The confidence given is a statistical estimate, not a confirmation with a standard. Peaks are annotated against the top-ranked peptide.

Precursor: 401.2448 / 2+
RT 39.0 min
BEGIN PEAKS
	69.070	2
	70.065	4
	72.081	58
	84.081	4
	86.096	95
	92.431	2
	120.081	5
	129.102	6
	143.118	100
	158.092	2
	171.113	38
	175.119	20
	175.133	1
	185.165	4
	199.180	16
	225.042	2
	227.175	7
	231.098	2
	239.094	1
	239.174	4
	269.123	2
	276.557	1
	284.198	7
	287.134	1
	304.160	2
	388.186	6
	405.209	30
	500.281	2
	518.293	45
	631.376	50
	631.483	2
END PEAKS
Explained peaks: [(175.119, "y1"), (304.160, "y2"), (405.209, "y3"), (518.293, "y4"), (631.376, "y5"), (171.113, "b2"), (284.198, "b3"), (158.092, "y1-NH3"), (287.134, "y2-NH3"), (388.186, "y3-NH3"), (500.281, "y4-H2O"), (143.118, "a2"), (199.180, "internal-IL-CO"), (227.175, "internal-IL"), (231.098, "internal-TE"), (72.081, "imm V"), (86.096, "imm L/I")]
Best candidate: AVILTER [99%]
PTMs: none | Elemental formula: C35H64N10O11 | Precursor mass error: -0.7 ppm | Share of listed intensity explained: 93% | Backbone bonds with an ion: 5 of 6 | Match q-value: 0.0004 | From protein: Methionine aminopeptidase (map, P56102) | Location: 247-253 | Species: Helicobacter pylori

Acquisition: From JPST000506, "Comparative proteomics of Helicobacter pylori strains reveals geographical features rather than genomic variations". Experimental condition: organism: Helicobacter pylori. Enzyme: trypsin.